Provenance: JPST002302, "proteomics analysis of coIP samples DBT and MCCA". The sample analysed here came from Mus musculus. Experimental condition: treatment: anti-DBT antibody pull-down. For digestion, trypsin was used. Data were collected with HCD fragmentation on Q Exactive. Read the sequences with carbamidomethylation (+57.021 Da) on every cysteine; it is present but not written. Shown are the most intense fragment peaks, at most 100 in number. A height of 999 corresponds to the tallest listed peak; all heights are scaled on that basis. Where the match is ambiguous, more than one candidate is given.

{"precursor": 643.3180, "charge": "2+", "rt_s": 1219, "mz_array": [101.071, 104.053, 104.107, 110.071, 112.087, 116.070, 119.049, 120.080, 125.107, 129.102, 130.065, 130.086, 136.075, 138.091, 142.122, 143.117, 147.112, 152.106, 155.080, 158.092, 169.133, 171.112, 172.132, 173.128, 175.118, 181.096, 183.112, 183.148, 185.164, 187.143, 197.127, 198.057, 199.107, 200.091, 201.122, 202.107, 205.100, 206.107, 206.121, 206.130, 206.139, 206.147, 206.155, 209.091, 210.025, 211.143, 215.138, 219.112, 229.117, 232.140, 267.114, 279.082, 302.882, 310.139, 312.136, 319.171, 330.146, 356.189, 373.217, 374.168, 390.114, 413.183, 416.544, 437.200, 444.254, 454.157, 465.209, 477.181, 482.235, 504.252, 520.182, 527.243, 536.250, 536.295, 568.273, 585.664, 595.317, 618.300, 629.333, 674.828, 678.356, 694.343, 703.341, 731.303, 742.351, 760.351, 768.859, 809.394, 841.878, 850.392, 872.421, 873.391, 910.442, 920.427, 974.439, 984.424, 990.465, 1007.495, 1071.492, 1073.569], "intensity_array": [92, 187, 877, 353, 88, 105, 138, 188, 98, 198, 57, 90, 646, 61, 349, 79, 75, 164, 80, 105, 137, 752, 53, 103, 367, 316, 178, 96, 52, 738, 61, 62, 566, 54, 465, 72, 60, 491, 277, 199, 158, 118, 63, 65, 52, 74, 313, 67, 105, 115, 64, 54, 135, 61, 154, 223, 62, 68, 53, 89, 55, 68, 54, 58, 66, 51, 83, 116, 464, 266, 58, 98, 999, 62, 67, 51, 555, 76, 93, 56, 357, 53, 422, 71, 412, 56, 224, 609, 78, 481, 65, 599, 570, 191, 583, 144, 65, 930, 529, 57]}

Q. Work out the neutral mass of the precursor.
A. Take the m/z, subtract 1.00728, multiply what remains by 2, and you get 1284.621 Da.

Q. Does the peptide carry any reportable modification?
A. Yes, report oxidation on M6.

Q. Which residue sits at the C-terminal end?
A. R = arginine.

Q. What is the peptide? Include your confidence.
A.
#1 LTPTMM(+15.99)LYSGR - confident, 98%

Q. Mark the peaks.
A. 536.25 y9^2, 1007.50 y9-64, 187.14 a2, 136.08 Imm-Y, 809.39 y7-64, 873.39 y7, 974.44 y8, 910.44 y8-64, 595.32 y5, 1071.49 y9, 482.24 y4, 742.35 y6, 175.12 y1, 678.36 y6-64, 215.14 b2, 504.25 y9-64^2, 319.17 y3, 104.05 Imm-M, 312.14 internal-PTM-18, 477.18 internal-PTMM(+15.99), 232.14 y2, 158.09 y1-17, 527.24 y9-18^2, 112.09 Imm-R-17, 465.21 y4-17, 330.15 internal-PTM, 197.13 b2-18, 437.20 y7^2

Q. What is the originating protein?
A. Branched-chain alpha-ketoacid dehydrogenase kinase (Bckdk, O55028), residues 70 to 80.

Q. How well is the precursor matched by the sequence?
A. Calc. m/z 643.3176, error +0.6 ppm.

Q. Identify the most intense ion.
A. Identity of m/z 536.250: y9^2 - the last 9 residues (PTMMLYSGR), charge 2+.